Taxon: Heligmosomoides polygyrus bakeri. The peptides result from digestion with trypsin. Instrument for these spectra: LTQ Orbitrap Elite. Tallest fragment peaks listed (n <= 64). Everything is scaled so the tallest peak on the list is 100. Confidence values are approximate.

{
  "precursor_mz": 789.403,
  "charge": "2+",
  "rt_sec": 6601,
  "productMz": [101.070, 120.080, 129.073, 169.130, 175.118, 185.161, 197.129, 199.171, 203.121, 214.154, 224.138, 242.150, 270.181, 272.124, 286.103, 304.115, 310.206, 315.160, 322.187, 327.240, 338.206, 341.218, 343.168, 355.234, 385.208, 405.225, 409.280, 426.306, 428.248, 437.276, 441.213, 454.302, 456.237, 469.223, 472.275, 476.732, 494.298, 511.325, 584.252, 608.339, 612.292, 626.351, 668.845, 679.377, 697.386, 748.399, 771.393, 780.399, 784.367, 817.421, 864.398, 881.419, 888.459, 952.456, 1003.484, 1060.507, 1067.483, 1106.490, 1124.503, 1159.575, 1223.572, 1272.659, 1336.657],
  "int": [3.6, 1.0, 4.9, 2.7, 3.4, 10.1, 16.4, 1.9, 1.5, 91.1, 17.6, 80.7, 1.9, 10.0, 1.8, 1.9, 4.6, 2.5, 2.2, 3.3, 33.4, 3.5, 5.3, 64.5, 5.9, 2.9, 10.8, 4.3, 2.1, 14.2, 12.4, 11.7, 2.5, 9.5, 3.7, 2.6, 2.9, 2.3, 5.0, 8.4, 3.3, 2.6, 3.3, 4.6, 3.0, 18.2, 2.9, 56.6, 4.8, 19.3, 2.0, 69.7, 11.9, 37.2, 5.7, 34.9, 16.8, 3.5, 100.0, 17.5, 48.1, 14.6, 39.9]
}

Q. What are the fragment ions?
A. a1 (101.07), F immonium (120.08), y1 (175.12), a2 (214.15), b2-H2O (224.14), b2 (242.15), internal LVG (270.18), internal VGD (272.12), y2 (322.19), a3 (327.24), b3-NH3 (338.21), b3 (355.23), internal LVGD (385.21), y3-CH4SO (405.23), a4 (426.31), b4-NH3 (437.28), y7^2 (441.21), b4 (454.30), y3 (469.22), y8^2 (476.73), b5-NH3 (494.30), b5 (511.33), y4 (584.25), b6-H2O (608.34), y11^2 (612.29), b6 (626.35), b7-H2O (679.38), b7 (697.39), precursor-H2O^2 (780.40), y6 (784.37), y7-CH4SO (817.42), y7-NH3 (864.40), y7 (881.42), y8-CH4SO (888.46), y8 (952.46), y9-CH4SO (1003.48), y10-CH4SO (1060.51), y9 (1067.48), y10-H2O (1106.49), y10 (1124.50), y11-CH4SO (1159.58), y11 (1223.57), y12-CH4SO (1272.66), y12 (1336.66)

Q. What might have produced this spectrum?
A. QILVGDAPSLDM[Oxidation]FR
Match confidence: 0.99